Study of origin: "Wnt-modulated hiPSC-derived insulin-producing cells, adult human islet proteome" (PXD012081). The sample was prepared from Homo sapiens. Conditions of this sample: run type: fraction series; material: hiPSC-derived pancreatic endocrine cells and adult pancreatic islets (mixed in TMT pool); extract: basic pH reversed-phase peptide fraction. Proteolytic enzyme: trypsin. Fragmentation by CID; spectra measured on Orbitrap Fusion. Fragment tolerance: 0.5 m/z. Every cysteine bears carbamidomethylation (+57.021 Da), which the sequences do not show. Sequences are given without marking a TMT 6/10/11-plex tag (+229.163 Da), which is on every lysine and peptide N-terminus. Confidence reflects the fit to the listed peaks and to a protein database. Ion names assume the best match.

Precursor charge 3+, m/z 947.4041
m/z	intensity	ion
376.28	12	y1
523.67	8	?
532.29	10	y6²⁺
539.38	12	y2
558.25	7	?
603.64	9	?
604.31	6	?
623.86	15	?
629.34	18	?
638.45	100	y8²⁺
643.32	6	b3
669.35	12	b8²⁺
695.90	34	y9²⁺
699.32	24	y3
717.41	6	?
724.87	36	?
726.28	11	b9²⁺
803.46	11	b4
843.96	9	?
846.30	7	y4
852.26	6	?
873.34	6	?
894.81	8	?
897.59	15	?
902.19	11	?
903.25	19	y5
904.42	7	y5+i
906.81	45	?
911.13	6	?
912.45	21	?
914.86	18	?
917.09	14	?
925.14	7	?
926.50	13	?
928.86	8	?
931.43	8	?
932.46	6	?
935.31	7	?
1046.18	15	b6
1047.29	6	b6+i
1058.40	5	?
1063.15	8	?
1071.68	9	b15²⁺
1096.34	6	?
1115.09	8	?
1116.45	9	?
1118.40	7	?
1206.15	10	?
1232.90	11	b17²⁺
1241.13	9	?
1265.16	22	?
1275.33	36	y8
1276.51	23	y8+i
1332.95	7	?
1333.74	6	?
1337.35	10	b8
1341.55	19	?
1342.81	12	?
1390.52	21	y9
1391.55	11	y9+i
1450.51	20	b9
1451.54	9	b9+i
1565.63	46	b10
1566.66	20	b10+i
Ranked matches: {"YSYCNECMLDPDCGFCYK": "very strong"}
Modifications: only the fixed ones
Elemental formula: C116[13C]8H180N26[15N]2O38S5
Precursor error: +2.8 ppm
Share of listed intensity explained: 53%
Bond coverage: 12 of 17
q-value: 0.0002
Residues the ladder does not order: Y1-Y3, N5-E6, C7-M8, P11-D12